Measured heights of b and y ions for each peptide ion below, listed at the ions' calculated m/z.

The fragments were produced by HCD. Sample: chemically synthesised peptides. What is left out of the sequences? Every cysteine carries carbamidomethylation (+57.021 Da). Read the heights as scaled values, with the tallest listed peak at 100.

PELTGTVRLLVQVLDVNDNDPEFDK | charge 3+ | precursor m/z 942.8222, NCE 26
654.388:100% b12++
635.304:82% y5
227.103:64% b2
817.977:44% b15++
1307.539:37% y11
703.922:29% b13++
1093.443:25% y9
1300.682:24% y23++
1192.512:21% y10
1179.710:21% b11
1420.623:19% y12
340.187:17% b3
441.234:16% b4
750.330:16% y6
864.373:14% y7
262.140:14% y2
147.113:13% y1
1519.691:12% y13
930.455:10% y16++
1406.837:10% b13

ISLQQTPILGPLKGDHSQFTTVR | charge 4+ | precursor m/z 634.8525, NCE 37
771.905:100% y14++
828.447:77% y15++
933.515:73% y17++
201.123:65% b2
743.394:55% y13++
1147.549:51% y10
638.326:46% y11++
623.351:41% y5
975.501:35% y8
175.119:30% y1
838.442:27% y7
622.679:22% y17+++
751.410:21% y6
476.283:20% y4
884.989:14% y16++
984.039:14% y18++
1275.644:13% y11
375.235:12% y3
1542.802:12% y14
574.278:11% y10++
488.254:11% y8++
1485.781:9% y13
514.939:8% y14+++
1090.528:8% y9
671.372:8% b6
694.868:7% y12++
442.266:7% b4
687.709:7% b19+++
768.425:6% b7
1388.728:5% y12
721.392:5% b20+++
552.634:5% y15+++
570.325:4% b5
590.328:4% y16+++
274.187:3% y2
314.207:3% b3

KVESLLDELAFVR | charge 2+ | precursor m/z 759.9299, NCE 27
1291.689:100% y11
962.531:81% y8
849.446:66% y7
1162.647:54% y10
734.420:44% y6
1390.758:40% y12
557.329:32% b5
670.413:28% b6
785.440:26% b7
1075.615:25% y9
228.171:22% b2
357.213:22% b3
605.377:18% y5
492.293:17% y4
421.256:17% y3
175.119:14% y1
1098.604:10% b10
1344.741:9% b12
914.483:8% b8
444.245:8% b4
274.187:8% y2
1027.567:7% b9
1245.672:5% b11
695.882:3% y12++
646.348:2% y11++

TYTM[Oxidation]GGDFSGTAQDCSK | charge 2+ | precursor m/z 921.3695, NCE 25
789.314:100% y15++
1329.538:48% y13
953.399:42% y9
866.367:38% y8
1100.468:26% y10
509.202:23% y4
708.298:22% y6
637.261:18% y5
738.790:18% y14++
1272.516:17% y12
265.118:15% b2
394.175:14% y3
1215.495:13% y11
1476.573:13% y14
742.271:11% b7
366.166:11% b3
809.346:10% y7
513.201:9% b4
1577.621:8% y15
234.145:8% y2
870.846:6% y16++
976.372:5% b9
570.223:4% b5
147.113:4% y1
1333.536:3% b13
1134.441:3% b11
627.244:2% b6
1205.478:2% b12
1448.563:2% b14
1033.393:1% b10
1608.594:1% b15
1695.626:1% b16